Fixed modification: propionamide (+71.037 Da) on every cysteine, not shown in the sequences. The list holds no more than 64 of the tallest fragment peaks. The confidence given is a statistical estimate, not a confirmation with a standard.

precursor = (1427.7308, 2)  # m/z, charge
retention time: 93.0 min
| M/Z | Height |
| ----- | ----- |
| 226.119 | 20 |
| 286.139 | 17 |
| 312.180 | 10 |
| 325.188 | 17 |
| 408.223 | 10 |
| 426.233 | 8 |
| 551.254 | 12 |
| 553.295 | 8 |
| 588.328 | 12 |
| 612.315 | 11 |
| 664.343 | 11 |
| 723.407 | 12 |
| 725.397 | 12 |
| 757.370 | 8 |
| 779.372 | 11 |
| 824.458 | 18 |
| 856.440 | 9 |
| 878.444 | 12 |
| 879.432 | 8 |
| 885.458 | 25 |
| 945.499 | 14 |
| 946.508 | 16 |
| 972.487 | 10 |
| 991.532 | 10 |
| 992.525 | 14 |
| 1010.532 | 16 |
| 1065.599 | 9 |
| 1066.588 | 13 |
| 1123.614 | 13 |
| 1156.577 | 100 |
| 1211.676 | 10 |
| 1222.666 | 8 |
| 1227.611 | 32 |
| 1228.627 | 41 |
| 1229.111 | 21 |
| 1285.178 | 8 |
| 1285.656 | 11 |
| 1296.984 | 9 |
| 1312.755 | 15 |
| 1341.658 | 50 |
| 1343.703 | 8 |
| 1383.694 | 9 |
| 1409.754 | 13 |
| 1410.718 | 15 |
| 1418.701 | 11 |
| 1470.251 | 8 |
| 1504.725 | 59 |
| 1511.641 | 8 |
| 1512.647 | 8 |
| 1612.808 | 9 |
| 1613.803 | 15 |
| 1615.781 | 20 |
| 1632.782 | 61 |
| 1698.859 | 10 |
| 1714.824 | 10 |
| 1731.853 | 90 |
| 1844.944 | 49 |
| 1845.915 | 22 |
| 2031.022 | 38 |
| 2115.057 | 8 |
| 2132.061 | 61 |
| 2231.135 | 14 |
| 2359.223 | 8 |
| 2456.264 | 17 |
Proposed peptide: GLDLPQVTWIVQYNAPSSPAEYIHR [99%]
Modifications: none
Calculated mass: 2853.4450 Da
Error: +0.7 ppm
Bonds covered: 17 of 24
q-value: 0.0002
Source protein: ATP-dependent DNA helicase DDX31 (DDX31, Q9H8H2)
Species: Homo sapiens
Neutral mass: 2853.447 Da
Explained peaks: int PQ at 226.119; b3 at 286.139; y2 at 312.180; int PQV at 325.188; y4 at 588.328; int PQVTW at 612.315; b7 at 723.407; int PQVTWI at 725.397; b8 at 824.458; y7 at 885.458; y8 at 972.487; b9-H2O at 992.525; b9 at 1010.532; b10 at 1123.614; y10 at 1156.577; b11 at 1222.666; y11 at 1227.611; y21²⁺ at 1228.627; y22²⁺ at 1285.178; y12 at 1341.658; y13 at 1504.725; y14-NH3 at 1615.781; y14 at 1632.782; y15-NH3 at 1714.824; y15 at 1731.853; y16 at 1844.944; y17 at 2031.022; y18-NH3 at 2115.057; y18 at 2132.061; y19 at 2231.135; y20 at 2359.223; y21 at 2456.264

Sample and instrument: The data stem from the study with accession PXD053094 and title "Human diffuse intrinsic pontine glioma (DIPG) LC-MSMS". Organism: Homo sapiens. Peptides were generated by digestion with trypsin. Fragment spectra were generated by HCD and measured on Q Exactive HF.